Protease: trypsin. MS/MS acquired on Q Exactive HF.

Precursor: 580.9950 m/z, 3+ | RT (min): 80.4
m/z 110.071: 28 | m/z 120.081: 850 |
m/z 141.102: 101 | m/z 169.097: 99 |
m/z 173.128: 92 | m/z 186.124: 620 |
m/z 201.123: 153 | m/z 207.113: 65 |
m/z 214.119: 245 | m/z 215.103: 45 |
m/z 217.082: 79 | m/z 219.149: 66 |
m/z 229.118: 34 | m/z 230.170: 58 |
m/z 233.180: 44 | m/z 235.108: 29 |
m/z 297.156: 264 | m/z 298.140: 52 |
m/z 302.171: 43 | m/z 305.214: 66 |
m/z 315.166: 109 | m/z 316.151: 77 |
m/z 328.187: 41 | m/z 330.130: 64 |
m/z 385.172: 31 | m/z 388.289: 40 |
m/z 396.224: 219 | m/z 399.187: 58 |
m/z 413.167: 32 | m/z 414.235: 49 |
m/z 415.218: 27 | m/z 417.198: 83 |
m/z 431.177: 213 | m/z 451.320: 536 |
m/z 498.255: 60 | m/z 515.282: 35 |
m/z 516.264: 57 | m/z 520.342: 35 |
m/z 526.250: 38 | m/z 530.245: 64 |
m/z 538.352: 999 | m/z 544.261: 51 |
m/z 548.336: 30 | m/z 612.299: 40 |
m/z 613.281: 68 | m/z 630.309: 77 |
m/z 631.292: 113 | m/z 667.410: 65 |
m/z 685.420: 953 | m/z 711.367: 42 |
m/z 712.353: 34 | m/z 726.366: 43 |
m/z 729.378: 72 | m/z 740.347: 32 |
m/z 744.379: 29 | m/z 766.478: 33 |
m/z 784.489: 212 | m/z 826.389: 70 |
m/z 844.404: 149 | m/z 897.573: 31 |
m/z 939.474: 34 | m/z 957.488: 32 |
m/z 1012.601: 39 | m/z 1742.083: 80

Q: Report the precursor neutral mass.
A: It is 1739.963 Da, since (m/z − 1.00728) × 3 gives that value.

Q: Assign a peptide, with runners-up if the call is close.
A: NVTVTDVDIVFSK[TMTpro]
Reliability: confident, 99%

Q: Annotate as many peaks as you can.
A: {"120.081": "F immonium", "173.128": "VT-CO internal", "186.124": "a2", "201.123": "VT internal", "207.113": "FS-CO internal", "214.119": "b2", "215.103": "DV internal", "217.082": "TD internal", "229.118": "DI internal", "235.108": "FS internal", "297.156": "b3-H2O", "298.140": "b3-NH3", "302.171": "TVT internal", "305.214": "whole tag", "315.166": "b3", "316.151": "VTD internal", "328.187": "VDI internal", "330.130": "DVD internal", "396.224": "b4-H2O", "414.235": "b4", "415.218": "VTDV internal", "417.198": "TVTD internal", "431.177": "TDVD internal", "451.320": "y1", "498.255": "b5-NH3", "515.282": "b5", "520.342": "y2-H2O", "538.352": "y2", "612.299": "b6-H2O", "613.281": "b6-NH3", "630.309": "b6", "667.410": "y3-H2O", "685.420": "y3", "711.367": "b7-H2O", "712.353": "b7-NH3", "729.378": "b7", "766.478": "y4-H2O", "784.489": "y4", "826.389": "b8-H2O", "844.404": "b8", "897.573": "y5", "939.474": "b9-H2O", "957.488": "b9", "1012.601": "y6"}

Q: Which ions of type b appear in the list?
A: b2, b3, b4, b5, b6, b7, b8 and b9.

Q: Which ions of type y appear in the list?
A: y1, y2, y3, y4, y5 and y6.